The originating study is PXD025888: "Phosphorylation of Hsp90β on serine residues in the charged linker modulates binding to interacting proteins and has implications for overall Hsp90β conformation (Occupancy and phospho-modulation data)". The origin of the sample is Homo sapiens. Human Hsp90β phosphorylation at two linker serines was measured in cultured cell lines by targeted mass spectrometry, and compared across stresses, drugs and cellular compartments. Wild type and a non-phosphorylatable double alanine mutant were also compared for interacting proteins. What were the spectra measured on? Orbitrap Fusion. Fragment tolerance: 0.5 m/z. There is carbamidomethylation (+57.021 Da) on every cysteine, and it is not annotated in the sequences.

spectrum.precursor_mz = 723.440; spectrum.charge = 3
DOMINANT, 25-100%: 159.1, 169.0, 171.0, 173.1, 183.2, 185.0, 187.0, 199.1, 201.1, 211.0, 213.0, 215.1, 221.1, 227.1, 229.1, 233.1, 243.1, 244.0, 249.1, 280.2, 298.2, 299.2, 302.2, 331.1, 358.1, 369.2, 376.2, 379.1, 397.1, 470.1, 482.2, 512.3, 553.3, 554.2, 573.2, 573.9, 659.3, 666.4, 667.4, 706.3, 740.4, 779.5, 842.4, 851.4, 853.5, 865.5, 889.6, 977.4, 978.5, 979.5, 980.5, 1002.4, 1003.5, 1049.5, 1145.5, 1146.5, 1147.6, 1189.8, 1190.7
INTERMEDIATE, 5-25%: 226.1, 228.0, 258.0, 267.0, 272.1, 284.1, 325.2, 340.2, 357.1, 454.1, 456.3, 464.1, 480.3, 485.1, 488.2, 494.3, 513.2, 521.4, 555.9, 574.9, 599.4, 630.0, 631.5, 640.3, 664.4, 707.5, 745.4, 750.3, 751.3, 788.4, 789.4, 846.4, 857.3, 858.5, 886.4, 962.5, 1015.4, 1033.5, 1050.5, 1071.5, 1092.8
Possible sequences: {"GLLGQEGPVQPLSLLLALALR(+10.01)": "near certain"}
PTMs: a heavy SILAC label on R21
Theoretical neutral mass: 2167.2968 Da
Source protein: AP-5 complex subunit beta-1 (AP5B1, Q2VPB7)
Protein's organism: Homo sapiens
Precursor neutral mass: 2167.298 Da
Marked peaks: b2+ (171.0), y1+ (185.0), y2-H2O+ (280.2), b3+ (284.1), y2+ (298.2), y3+ (369.2), y4+ (482.2), y5+ (553.3), y5+ 13C (554.2), b13-H2O++ (630.0), y12++ (659.3), y6+ (666.4), y6+ 13C (667.4), y7+ (779.5), b9+ (851.4), y9+ or b10+ (979.5), y10+ (1092.8), y11+ (1189.8), y11+ 13C (1190.7)